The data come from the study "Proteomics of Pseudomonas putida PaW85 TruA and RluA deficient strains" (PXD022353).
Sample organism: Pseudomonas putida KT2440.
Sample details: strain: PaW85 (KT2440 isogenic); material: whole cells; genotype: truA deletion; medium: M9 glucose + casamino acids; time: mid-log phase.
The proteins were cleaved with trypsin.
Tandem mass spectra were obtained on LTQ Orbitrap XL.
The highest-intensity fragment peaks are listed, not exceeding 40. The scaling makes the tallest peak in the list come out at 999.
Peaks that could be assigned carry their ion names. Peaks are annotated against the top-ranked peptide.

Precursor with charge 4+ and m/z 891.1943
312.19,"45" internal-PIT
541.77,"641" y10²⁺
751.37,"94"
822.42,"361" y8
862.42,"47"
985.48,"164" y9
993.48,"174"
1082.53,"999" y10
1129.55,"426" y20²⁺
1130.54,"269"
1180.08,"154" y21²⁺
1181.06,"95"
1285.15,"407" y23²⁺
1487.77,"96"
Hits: {"LLGSNDVYMPITPMFHVHAWGIPYAATMLGMK": "90%"}
Calculated monoisotopic mass: 3560.7481 Da
Mass error: -0.0 ppm
Backbone bonds with an ion: 6 of 31
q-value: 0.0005